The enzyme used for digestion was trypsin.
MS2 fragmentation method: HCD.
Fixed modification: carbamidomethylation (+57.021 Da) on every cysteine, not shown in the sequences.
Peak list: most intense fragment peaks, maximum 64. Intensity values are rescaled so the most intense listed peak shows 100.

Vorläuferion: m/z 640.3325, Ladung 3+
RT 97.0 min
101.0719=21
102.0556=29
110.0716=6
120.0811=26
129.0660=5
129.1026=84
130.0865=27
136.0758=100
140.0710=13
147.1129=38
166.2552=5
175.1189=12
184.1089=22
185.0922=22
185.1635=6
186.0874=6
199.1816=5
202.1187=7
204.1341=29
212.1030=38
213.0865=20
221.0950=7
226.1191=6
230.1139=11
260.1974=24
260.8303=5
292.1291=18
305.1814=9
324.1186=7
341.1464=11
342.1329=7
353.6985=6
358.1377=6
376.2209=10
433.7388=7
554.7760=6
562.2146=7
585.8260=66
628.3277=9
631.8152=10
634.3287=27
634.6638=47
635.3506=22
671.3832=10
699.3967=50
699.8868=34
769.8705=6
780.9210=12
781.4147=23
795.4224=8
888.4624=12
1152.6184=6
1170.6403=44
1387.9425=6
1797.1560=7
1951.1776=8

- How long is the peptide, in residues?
  Length: 18 residues.

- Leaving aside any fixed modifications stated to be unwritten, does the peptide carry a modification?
  None to report.

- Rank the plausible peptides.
  QTEYGAVPGERLLEATGK (confidence 0.99)

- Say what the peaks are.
  a1 at 101.0719 | imm(E) at 102.0556 | internal-GA at 129.0660 | y1-H2O at 129.1026 | y1-NH3 at 130.0865 | imm(Y) at 136.0758 | y1 at 147.1129 | a2 at 202.1187 | y2 at 204.1341 | b2-H2O at 212.1030 | b2-NH3 at 213.0865 | b2 at 230.1139 | internal-YGA at 292.1291 | y3 at 305.1814 | b3-H2O at 341.1464 | b3-NH3 at 342.1329 | y4 at 376.2209 | b5-NH3 at 562.2146 | y11(2+) at 585.8260 | parent-H2O(3+) at 634.3287 | parent-NH3(3+) at 634.6638 | y12(2+) at 635.3506 | y14(2+) at 699.3967 | y15(2+) at 780.9210 | y11-H2O at 1152.6184 | y11 at 1170.6403

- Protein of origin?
  Apolipoprotein B receptor (APOBR, Q0VD83), residues 388 to 405.

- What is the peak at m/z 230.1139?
  The annotation at m/z 230.1139 is b2, which stands for the first 2 residues (QT), charge 1+.

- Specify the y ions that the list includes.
  y1, y2, y3, y4, y11, y12, y14 and y15.